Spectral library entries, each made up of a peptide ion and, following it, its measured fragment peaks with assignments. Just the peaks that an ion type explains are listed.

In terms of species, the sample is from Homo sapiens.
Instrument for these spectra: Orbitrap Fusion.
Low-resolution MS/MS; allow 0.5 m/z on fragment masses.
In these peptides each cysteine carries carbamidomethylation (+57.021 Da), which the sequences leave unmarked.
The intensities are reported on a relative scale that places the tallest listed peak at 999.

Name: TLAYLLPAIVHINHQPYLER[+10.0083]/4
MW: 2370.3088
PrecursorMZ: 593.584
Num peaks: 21
185.13 129 y1
187.14 999 a2
215.10 368 b2
286.14 89 b3
566.48 118 y14+++
658.70 133 y10++
687.35 320 y5
688.34 128 y5 M+1
708.48 148 y11++
765.04 111 y12++
800.56 90 y13++
815.37 85 y6
849.05 664 y14++
905.64 115 y15++
952.44 78 y7
1066.51 231 y8
1067.48 100 y8 M+1
1179.56 181 y9
1180.52 71 y9 M+1
1316.64 160 y10
1317.61 124 y10 M+1
Estimated probability: 99%

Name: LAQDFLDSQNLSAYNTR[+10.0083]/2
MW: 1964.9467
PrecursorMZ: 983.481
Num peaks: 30
157.07 129 a2
185.15 265 y1 or b2
286.19 115 y2
313.17 125 b3
400.23 252 y3
428.22 223 b4
547.29 118 a5
563.27 320 y4
575.27 126 b5
634.33 304 y5
721.35 619 y6
722.31 203 y6 M+1
834.45 262 y7
835.44 113 y7 M+1
948.41 473 y8
949.41 174 y8 M+1
1076.53 276 y9
1077.52 148 y9 M+1
1146.54 119 y10-NH3
1163.52 768 y10
1164.51 500 y10 M+1
1261.54 182 y11-NH3
1278.54 999 y11
1279.51 727 y11 M+1
1391.62 580 y12
1392.62 407 y12 M+1
1538.66 221 y13
1539.71 244 y13 M+1
1653.68 224 y14
1654.67 208 y14 M+1
Estimated probability: 99%